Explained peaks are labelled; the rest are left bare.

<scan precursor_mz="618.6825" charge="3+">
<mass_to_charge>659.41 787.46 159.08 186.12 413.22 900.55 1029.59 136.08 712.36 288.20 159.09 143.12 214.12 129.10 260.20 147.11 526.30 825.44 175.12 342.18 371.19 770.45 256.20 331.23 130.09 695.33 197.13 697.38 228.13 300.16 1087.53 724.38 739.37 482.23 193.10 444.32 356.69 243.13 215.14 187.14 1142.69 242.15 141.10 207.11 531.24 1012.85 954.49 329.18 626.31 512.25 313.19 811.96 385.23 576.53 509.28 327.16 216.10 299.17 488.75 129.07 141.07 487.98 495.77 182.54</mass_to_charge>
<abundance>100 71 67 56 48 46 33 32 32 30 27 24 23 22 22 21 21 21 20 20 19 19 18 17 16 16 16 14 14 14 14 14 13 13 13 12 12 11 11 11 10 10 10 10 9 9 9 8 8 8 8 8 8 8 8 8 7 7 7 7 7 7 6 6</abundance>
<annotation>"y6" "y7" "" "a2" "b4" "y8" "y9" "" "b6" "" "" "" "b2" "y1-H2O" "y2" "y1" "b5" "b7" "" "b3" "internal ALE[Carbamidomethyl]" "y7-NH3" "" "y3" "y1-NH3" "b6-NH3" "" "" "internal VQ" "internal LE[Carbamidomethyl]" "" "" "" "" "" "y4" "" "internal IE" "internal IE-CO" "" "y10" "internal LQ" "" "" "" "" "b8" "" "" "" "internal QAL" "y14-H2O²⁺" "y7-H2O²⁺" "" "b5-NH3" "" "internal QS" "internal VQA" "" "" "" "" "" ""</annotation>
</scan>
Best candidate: NVQALE[Carbamidomethyl]IELQSQLALK
Conf.: 90%
Chemical formula: C81H140N22O27; Bond coverage: 13 of 15; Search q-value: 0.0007; Source protein: Keratin, type I cytoskeletal 10 (KRT10, P13645); Protein positions: 371-386; Measured neutral mass: 1853.026 Da; Order taken from the database: N1-V2, S11-Q12

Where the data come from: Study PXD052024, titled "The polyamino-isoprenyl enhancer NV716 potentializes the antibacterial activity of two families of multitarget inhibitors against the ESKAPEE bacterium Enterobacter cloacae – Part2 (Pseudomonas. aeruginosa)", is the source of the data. Organism: Pseudomonas aeruginosa BWHPSA046. Target proteins of the cyclophostin/cyclipostin analog inhibitor probe CyC32yne were captured from a total lysate of Pseudomonas aeruginosa PAO1 by click-chemistry activity-based protein profiling. Probe-treated lysate was compared with a DMSO control lysate by label-free proteomics. Experimental condition: strain: PAO1; material: total cell lysate; extract: streptavidin enrichment of desthiobiotin-clicked proteins. Protease for the digest: trypsin. The peptides were measured on Q Exactive Plus. Multiply charged fragments may be listed at their singly charged m/z, since the data were charge-deconvoluted.